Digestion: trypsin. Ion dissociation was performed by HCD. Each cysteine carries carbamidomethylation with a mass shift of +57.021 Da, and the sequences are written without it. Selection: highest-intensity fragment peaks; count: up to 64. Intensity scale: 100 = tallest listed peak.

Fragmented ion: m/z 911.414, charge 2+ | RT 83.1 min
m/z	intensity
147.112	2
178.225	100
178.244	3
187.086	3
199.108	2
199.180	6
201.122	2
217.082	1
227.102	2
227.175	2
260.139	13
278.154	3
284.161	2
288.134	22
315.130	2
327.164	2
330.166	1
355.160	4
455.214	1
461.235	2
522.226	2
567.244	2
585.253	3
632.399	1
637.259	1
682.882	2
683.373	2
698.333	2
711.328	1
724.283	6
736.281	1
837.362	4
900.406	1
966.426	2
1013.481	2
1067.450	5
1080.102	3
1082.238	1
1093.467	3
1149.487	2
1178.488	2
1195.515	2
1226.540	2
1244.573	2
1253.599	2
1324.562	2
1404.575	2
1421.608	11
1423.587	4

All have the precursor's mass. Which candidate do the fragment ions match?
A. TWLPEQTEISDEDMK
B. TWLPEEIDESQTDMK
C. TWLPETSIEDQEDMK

The answer is A. Matched b and y ions per candidate: 12 for A, 6 for B and 7 for C.

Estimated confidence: 99%
Annotated peaks:
147.11 → y1
260.14 → a2
278.15 → y2
288.13 → b2
330.17 → internal-EIS
355.16 → internal-PEQ
522.23 → y4
585.25 → internal-PEQTE
637.26 → y5
698.33 → internal-PEQTEI
724.28 → y6
837.36 → y7
966.43 → y8
1067.45 → y9
1178.49 → y10-NH3
1195.52 → y10
1324.56 → y11
1404.58 → y12-NH3
1421.61 → y12